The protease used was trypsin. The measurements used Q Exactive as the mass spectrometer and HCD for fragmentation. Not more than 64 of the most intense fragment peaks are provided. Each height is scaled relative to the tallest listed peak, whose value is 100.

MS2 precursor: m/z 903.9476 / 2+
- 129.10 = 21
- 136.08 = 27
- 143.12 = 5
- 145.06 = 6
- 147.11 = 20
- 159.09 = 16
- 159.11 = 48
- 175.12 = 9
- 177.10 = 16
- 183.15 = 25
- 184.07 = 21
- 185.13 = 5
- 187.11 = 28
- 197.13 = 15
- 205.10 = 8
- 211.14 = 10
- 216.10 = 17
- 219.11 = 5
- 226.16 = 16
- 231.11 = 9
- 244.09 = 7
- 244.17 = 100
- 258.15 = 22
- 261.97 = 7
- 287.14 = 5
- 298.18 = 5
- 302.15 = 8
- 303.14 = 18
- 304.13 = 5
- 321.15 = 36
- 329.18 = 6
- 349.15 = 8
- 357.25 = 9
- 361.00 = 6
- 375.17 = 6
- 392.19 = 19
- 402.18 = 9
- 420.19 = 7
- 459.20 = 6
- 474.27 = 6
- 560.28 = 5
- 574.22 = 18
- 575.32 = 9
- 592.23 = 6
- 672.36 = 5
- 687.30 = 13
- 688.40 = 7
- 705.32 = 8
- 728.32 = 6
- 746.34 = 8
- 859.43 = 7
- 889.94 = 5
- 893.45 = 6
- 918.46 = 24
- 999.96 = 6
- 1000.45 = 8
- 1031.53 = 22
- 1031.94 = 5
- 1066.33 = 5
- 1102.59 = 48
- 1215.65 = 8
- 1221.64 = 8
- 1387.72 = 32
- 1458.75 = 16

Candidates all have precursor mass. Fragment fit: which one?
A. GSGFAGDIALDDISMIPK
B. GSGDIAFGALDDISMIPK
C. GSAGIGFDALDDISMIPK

Option A. The b and y ion matches total 16 for A, 10 for B and 11 for C.

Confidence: very strong
Fragment matches: {"244.17": "y2", "1102.59": "y10", "321.15": "a4", "1387.72": "y13", "183.15": "internal-IP-CO", "918.46": "y8", "1031.53": "y9", "184.07": "b3-H2O", "129.10": "y1-H2O", "147.11": "y1", "392.19": "a5", "574.22": "b7-H2O", "177.10": "internal-GF-CO", "226.16": "y2-H2O", "1458.75": "y14", "687.30": "b8-H2O", "211.14": "internal-IP", "575.32": "y5", "357.25": "y3", "402.18": "b5-H2O", "705.32": "b8", "1215.65": "y11", "349.15": "b4", "205.10": "internal-GF", "688.40": "y6", "244.09": "internal-AGD", "420.19": "b5", "145.06": "b2", "459.20": "b6-H2O", "592.23": "b7", "185.13": "internal-IA", "219.11": "internal-FA"}